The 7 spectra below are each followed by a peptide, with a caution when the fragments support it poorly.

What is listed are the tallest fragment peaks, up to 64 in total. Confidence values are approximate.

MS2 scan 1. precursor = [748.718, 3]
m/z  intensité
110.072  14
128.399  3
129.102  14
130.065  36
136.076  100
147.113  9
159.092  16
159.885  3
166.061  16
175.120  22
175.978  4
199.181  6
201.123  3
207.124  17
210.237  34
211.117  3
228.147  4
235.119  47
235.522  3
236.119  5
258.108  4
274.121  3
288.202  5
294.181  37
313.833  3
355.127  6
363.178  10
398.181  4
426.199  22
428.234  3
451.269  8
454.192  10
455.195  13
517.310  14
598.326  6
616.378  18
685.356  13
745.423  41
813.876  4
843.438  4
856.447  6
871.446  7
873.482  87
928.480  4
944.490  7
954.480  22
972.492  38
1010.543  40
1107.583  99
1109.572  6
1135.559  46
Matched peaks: y1 +R at 175.120, y2 +I at 288.202, y4 +TQ at 517.310, y5 +V at 616.378, y6 +E at 745.423, y7 +Q at 873.482, y8 +H at 1010.543, y9 +P at 1107.583, b2 +AR at 228.147, b5 +EQL at 598.326, b6 +S at 685.356, b7 +W at 871.446, b8 +T at 972.492, b9 +Y at 1135.559, b13++ at 813.876, y7-NH3 at 856.447, y7-H2O++ at 428.234, b2-NH3 at 211.117, b8-H2O at 954.480, int LS at 201.123, int PH-CO at 207.124, int PH at 235.119, int EQ at 258.108, int SW at 274.121, int PHQ at 363.178, int YPH at 398.181, immonium H at 110.072, immonium Y at 136.076, immonium W at 159.092
Putative IDs: {"AREQLSWTYPHQEVTQIR isolated at M+2": "99%"}
Bonds covered: 13 of 17; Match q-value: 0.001

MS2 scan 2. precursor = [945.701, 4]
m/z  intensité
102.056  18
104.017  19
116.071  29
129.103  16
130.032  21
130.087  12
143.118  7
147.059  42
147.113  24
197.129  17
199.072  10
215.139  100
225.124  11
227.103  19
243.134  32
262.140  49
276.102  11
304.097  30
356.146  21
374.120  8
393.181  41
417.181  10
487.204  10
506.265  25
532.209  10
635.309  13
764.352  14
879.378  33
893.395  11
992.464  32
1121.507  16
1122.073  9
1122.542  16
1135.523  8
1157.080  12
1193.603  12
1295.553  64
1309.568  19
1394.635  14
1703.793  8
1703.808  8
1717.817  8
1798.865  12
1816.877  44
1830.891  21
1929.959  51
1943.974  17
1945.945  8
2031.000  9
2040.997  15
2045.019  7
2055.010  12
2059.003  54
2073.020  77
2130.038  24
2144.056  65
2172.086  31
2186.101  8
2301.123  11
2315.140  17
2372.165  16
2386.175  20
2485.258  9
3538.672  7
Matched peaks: nothing assigned
Putative IDs: no confident match

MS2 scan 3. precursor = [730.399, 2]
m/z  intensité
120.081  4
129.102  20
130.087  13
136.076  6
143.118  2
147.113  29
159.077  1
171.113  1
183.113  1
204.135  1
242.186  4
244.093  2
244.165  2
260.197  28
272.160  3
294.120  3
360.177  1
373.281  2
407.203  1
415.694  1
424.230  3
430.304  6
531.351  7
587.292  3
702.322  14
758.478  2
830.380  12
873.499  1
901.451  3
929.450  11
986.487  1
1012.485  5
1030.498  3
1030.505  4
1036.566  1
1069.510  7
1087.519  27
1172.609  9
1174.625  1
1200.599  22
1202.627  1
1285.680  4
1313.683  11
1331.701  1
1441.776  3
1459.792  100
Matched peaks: y1 +K at 147.113, y2 +L at 260.197, y3 +I at 373.281, y4 +G at 430.304, y5 +T at 531.351, y7 +QV at 758.478, y8 +D at 873.499, y9 +Y at 1036.566, b4 at 424.230, b5 +Y at 587.292, b6 +D at 702.322, b7 +Q at 830.380, b7++ at 415.694, b8 +V at 929.450, b9 +T at 1030.498, b10 +G at 1087.519, b11 +I at 1200.599, b12 +L at 1313.683, y1-H2O at 129.102, y1-NH3 at 130.087, y2-H2O at 242.186, y12-H2O at 1285.680, b3-NH3 at 294.120, b4-NH3 at 407.203, b9-H2O at 1012.485, b10-H2O at 1069.510, a8 at 901.451, a11 at 1172.609, parent at 1459.792, int GL-CO at 143.118, int TG at 159.077, int GL at 171.113, int DQ at 244.093, int TGI at 272.160, immonium Y at 136.076
Putative IDs: {"RN[Ammonia-loss]GLYDQVTGILK": "70%"}

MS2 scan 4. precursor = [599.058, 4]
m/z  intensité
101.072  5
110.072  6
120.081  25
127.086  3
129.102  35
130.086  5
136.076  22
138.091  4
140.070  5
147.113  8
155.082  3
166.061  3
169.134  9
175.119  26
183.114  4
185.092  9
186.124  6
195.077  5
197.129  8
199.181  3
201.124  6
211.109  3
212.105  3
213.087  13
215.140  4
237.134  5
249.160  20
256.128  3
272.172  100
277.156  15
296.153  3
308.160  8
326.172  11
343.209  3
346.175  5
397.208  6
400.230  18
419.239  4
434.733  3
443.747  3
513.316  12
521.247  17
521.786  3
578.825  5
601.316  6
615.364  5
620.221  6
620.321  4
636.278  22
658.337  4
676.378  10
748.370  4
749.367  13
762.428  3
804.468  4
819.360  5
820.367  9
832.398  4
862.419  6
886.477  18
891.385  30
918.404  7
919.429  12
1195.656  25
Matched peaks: y1 +R at 175.119, y4 +SMQ at 521.247, y5 +D at 636.278, y6 +L at 749.367, b5 at 601.316, b6 +G at 658.337, y7-CH4SO at 832.398, b13-NH3++ at 676.378, immonium Q at 101.072
Putative IDs: {"KC[+71.0371]NALGKPVITATQM[+15.9949]LDSMQR isolated at M+1": "85%"}

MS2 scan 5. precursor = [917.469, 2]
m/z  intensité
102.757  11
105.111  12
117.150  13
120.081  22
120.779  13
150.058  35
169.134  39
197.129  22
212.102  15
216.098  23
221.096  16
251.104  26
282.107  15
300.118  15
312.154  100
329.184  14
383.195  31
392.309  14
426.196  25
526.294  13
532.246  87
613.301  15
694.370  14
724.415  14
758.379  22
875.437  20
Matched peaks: y1 +M at 150.058, y2 +A at 221.096, y5 +PVD at 532.246, b2 +YS at 251.104, b8 at 875.437, b7-H2O at 758.379, int SPD-H2O at 282.107, int SPD at 300.118, int PVD at 312.154, int LTN at 329.184, int PVDA at 383.195, int NPVD at 426.196
Putative IDs: {"YSPDSIIVVLTNPVDAM": "85%"}
Bonds covered: 5 of 16; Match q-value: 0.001

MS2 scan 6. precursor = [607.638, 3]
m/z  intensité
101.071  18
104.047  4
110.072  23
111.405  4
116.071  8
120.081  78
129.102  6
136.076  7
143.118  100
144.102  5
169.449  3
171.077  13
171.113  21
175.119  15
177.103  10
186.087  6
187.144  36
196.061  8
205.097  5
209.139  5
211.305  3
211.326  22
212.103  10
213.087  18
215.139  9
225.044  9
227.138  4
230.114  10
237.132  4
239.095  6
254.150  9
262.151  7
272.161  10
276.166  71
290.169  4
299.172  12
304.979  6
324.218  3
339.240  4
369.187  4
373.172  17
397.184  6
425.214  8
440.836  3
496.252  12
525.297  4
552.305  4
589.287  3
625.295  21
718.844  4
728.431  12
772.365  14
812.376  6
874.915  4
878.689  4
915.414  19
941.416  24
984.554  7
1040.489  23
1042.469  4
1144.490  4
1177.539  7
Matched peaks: y1 +R at 175.119, y2 +T at 276.166, y6 at 812.376, y7 +E at 941.416, y8 +V at 1040.489, y9 +H at 1177.539, y9++ at 589.287, y12++ +STA at 718.844, b2 +GI at 171.113, b3 +T at 272.161, b3-H2O at 254.150, a2 at 143.118, int STAH at 397.184, immonium H at 110.072, immonium Y at 136.076
Putative IDs: {"GITISTAHVEYE[Methyl]TETR": "45%", "GITISTAHVEYETE[Methyl]TR": "45%"}

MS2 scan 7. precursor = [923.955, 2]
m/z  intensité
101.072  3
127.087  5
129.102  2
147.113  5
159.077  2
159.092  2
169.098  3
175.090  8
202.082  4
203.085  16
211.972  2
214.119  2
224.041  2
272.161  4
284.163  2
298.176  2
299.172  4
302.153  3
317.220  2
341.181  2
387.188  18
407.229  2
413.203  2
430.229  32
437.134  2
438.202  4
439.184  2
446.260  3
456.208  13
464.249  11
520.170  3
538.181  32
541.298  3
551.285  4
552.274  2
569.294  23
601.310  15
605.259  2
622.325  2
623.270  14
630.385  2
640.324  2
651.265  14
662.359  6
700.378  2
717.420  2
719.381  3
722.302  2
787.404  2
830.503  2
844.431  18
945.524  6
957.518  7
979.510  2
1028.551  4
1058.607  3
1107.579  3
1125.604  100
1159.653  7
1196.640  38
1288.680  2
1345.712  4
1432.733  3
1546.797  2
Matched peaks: y1 +K at 147.113, y3 +PY at 407.229, y4 +G at 464.249, y5 +H at 601.310, y6 +V at 700.378, y7 +S at 787.404, y8 +G at 844.431, y9 +L at 957.518, y10 +A at 1028.551, y11 +P at 1125.604, y12 +A at 1196.640, b2 +TG at 159.077, b3 +I at 272.161, b4 +D at 387.188, b5 +C[+47.9847] at 538.181, b6 +L at 651.265, b7 +A at 722.302, y1-H2O at 129.102, b5-H2O at 520.170, a6 at 623.270, int AP at 169.098, int GIDC[+47.9847] at 437.134
Putative IDs: {"TGIDC[+47.9847]LAPALGSVHGPYK": "40%"}

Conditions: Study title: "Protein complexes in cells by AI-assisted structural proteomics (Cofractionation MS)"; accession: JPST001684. This sample is of Bacillus subtilis subsp. subtilis str. 168 origin. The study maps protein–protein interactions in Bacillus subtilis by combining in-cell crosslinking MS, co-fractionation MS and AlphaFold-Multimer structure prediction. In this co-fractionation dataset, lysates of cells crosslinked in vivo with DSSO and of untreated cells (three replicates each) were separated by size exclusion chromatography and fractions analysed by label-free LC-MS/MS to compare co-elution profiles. The protease here was trypsin. Acquisition instrument: Q Exactive.